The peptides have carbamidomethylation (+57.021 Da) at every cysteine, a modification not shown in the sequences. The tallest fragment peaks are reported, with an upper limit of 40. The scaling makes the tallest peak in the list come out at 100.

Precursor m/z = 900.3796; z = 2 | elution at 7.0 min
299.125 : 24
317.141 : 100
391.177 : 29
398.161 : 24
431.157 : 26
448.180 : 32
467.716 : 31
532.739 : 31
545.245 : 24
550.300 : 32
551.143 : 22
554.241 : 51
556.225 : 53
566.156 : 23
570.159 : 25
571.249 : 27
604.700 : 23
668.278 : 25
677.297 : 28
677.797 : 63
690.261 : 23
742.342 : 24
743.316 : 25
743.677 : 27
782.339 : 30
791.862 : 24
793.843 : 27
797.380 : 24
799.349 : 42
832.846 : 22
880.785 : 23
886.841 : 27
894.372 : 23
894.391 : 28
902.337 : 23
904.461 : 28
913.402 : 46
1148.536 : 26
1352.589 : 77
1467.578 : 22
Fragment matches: b3+ (317.141), y3+ (391.177), b4-NH3+ (431.157), b4+ (448.180), b5+ (545.245), y4+ (554.241), y9++ (571.249), y11-NH3++ (668.278), b7-NH3+ (743.316), y6+ (797.380), y7-H2O+ (894.391), y11+ (1352.589)
Candidate: SQTMPNTQDKDYEDK
Match probability: 98%
Alternatives: none found
Modifications: none
Chemical formula: C73H114N20O31S
Error: -12.9 ppm
Backbone bonds with an ion: 7 of 14
Neutral mass: 1798.745 Da

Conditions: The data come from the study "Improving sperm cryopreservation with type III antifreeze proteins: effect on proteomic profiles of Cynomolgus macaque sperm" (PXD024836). Conditions of this sample: organism: Macaca fascicularis; material: sperm. Digestion was done with trypsin. Acquired on timsTOF Pro.